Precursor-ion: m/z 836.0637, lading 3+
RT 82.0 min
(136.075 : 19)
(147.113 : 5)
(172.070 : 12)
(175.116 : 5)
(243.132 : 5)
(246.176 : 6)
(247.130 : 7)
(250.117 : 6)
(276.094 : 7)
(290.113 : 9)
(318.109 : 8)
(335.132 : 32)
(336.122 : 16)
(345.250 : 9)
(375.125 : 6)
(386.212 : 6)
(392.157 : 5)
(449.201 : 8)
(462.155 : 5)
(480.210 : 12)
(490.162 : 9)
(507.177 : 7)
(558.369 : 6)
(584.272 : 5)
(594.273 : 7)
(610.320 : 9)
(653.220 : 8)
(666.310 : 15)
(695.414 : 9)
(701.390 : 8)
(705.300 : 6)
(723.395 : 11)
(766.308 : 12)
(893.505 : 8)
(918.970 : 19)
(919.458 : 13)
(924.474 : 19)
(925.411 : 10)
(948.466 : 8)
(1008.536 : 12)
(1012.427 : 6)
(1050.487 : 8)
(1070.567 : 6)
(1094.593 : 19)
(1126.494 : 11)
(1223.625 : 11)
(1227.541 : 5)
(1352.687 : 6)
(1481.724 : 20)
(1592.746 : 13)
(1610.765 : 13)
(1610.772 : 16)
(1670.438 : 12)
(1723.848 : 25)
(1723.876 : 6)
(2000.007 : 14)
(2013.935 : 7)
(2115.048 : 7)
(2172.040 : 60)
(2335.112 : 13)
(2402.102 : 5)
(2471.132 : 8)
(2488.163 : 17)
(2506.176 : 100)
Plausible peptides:
* NGYGDYLIEEEEGLNDHNVVVK (confident, 99%)
Calculated mass: 2505.1660 Da; Mass error: +1.3 ppm; Share of listed intensity explained: 63%; Cleavages seen: 17 of 21; Measured neutral mass: 2505.169 Da; Order not shown by the fragments: N1-G2, G13-L14, N15-D16, N18-V19
Interpreted peaks:
147.113  y1 +K
246.176  y2 +V
345.250  y3 +V
558.369  y5 +NV
695.414  y6 +H
924.474  y8 +ND
1094.593  y10 +GL
1223.625  y11 +E
1352.687  y12 +E
1481.724  y13 +E
1610.765  y14 +E
1723.848  y15 +I
918.970  y16^2 +L
2000.007  y17 +Y
2115.048  y18 +D
2172.040  y19 +G
2335.112  y20 +Y
172.070  b2 +NG
335.132  b3 +Y
392.157  b4 +G
507.177  b5 +D
1592.746  y14-H2O
318.109  b3-NH3
375.125  b4-NH3
490.162  b5-NH3
653.220  b6-NH3
766.308  b7-NH3
2506.176  prec
243.132  internal IE
449.201  internal GDYL
136.075  immonium Y

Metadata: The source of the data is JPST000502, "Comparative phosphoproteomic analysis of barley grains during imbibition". Sample conditions: organism: Hordeum vulgare; strain: Golden Promise; material: embryo; extract: phosphopeptide enrichment (HAMMOC, titania). The protease here was trypsin. Measurements were performed with TripleTOF 5600 as the instrument.